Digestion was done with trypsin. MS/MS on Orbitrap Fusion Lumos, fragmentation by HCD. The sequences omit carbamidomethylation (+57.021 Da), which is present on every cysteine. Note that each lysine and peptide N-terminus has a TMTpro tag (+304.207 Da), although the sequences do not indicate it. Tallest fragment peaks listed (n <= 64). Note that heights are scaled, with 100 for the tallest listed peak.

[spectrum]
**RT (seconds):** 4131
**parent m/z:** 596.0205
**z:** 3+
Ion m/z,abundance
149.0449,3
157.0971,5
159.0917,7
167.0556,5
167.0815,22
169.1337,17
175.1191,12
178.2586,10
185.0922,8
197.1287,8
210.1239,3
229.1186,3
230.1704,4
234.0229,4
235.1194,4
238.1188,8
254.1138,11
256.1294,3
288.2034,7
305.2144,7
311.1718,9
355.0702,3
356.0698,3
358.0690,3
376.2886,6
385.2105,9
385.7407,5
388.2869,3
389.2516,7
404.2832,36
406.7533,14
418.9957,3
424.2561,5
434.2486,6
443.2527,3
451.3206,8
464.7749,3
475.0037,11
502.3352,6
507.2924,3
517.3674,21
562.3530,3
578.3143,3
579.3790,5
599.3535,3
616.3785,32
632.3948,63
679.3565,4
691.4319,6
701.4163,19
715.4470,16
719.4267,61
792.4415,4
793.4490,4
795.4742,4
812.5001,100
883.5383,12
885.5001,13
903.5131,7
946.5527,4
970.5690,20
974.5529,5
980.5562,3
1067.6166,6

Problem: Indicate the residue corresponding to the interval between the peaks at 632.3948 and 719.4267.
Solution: The spacing comes out at 87.0319. That corresponds to serine (S), residue mass 87.0320.

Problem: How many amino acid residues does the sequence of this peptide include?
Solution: Length: 14 residues.

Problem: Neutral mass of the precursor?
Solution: The expression (m/z − 1.00728) × 3 evaluates to 1785.040 Da.

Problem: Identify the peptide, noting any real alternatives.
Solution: VLDSPSAPVNLTIR
Confidence in the match: near certain

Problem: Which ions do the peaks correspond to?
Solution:
- y7+, 812.5001
- b3+, 632.3948
- b4+, 719.4267
- b1+, 404.2832
- y5+, 616.3785
- internal-SP-H2O, 167.0815
- b2+, 517.3674
- y9+, 970.5690
- b4-H2O+, 701.4163
- internal-PV-CO, 169.1337
- y6+, 715.4470
- y7++, 406.7533
- b6-H2O+, 885.5001
- y1+, 175.1191
- y8+, 883.5383
- internal-PVN, 311.1718
- internal-PSA-H2O, 238.1188
- internal-SP, 185.0922
- internal-PV, 197.1287
- y2+, 288.2034
- b6+, 903.5131
- whole tag, 305.2144
- y3+, 389.2516
- a4+, 691.4319
- a1+, 376.2886
- y4+, 502.3352
- y10+, 1067.6166
- internal-SP-CO, 157.0971
- b7+, 974.5529
- internal-PVNL, 424.2561
- y7-NH3+, 795.4742
- a7+, 946.5527
- internal-LD, 229.1186
- internal-PSA, 256.1294
- y5-NH3+, 599.3535